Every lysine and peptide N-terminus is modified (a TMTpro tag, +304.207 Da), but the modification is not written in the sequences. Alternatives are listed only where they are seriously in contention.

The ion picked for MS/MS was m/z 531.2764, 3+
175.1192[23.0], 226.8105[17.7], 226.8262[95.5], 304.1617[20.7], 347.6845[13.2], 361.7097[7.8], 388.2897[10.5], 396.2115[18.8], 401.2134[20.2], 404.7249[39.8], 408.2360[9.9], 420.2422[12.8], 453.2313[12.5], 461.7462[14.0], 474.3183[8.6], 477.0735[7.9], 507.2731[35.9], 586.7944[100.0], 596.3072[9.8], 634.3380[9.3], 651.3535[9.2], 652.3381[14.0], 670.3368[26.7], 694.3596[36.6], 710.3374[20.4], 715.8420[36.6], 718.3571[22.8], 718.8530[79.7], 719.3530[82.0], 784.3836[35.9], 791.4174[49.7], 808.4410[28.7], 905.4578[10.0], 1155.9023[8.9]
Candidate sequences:
1. DSYNPPGRPER [very high, 99%]
Elemental formula: C62[13C]7H107N19[15N]2O22; Mass error: -0.1 ppm; Intensity explained: 55%; Backbone bonds with an ion: 7 of 10; From protein: Uncharacterized protein (Bd3701, Q6MH57); Neutral mass: 1590.807 Da; Specificity: one end was not made by the enzyme; Stretches of unproven order: P5-R8
Peak assignments:
175.1192[23.0] y1, 226.8105[17.7] ?, 226.8262[95.5] ?, 304.1617[20.7] y2, 347.6845[13.2] y6-NH3++, 361.7097[7.8] ?, 388.2897[10.5] ?, 396.2115[18.8] y7-NH3++, 401.2134[20.2] y3, 404.7249[39.8] y7++, 408.2360[9.9] internal-PPGR, 420.2422[12.8] b1, 453.2313[12.5] y8-NH3++, 461.7462[14.0] y8++, 474.3183[8.6] ?, 477.0735[7.9] ?, 507.2731[35.9] b2, 586.7944[100.0] y10++, 596.3072[9.8] b8++, 634.3380[9.3] ?, 651.3535[9.2] ?, 652.3381[14.0] ?, 670.3368[26.7] b3, 694.3596[36.6] y6-NH3, 710.3374[20.4] ?, 715.8420[36.6] ?, 718.3571[22.8] ?, 718.8530[79.7] ?, 719.3530[82.0] ?, 784.3836[35.9] b4, 791.4174[49.7] y7-NH3, 808.4410[28.7] y7, 905.4578[10.0] y8-NH3, 1155.9023[8.9] ?

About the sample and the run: Cleaved with trypsin. MS instrument: Orbitrap Fusion Lumos.